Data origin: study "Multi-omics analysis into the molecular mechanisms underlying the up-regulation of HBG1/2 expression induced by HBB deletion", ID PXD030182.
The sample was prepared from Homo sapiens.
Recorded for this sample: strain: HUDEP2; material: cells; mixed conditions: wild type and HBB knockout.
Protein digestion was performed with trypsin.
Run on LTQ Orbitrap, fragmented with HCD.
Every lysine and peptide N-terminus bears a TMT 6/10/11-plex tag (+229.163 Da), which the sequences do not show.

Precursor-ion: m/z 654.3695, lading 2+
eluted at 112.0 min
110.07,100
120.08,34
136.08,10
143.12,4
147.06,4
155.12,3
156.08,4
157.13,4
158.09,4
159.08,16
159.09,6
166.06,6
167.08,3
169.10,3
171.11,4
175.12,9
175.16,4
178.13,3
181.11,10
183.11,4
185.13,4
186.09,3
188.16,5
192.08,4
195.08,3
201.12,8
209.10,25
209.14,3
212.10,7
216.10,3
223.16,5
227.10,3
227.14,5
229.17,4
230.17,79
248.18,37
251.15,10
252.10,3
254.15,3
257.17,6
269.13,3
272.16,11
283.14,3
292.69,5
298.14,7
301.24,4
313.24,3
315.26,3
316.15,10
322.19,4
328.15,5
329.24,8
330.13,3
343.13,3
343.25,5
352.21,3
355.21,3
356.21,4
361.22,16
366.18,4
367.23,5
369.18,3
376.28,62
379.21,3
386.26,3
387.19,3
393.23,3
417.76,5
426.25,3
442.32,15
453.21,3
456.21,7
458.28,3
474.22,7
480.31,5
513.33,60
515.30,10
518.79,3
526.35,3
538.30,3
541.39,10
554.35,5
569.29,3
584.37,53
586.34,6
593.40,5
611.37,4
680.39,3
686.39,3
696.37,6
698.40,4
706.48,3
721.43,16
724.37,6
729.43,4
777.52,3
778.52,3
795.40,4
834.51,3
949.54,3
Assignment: no peptide assigned
Precursor neutral mass: 1306.724 Da